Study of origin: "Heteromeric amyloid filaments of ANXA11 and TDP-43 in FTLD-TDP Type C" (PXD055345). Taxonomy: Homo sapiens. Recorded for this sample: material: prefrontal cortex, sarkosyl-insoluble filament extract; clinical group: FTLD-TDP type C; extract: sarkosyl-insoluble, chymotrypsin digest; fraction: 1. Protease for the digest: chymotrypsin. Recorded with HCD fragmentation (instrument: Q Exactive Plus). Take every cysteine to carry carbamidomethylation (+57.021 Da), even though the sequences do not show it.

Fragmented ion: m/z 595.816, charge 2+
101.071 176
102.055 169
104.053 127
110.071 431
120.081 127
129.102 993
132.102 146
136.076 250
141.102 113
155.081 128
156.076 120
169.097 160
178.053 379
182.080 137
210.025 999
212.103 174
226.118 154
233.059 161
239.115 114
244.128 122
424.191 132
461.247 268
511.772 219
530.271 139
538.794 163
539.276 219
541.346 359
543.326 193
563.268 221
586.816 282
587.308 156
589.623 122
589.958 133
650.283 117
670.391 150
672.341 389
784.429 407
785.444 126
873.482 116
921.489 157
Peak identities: 132.102 y1, 541.346 y5, 670.391 y6, 784.429 y7, 921.489 y8, 461.247 y8++, 511.772 y9++, 169.097 b2, 650.283 b6, 530.271 b10++, 141.102 a2, 586.816 p-H2O++, 587.308 p-NH3++, 424.191 int ATHN, 102.055 imm E, 110.071 imm H
First choice: PATHNEPGVRL
Chance of being right: 99%
Mods: none
Molecular formula: C51H83N17O16
Bond coverage: 6 of 10
Peptide ends: one end was not made by the enzyme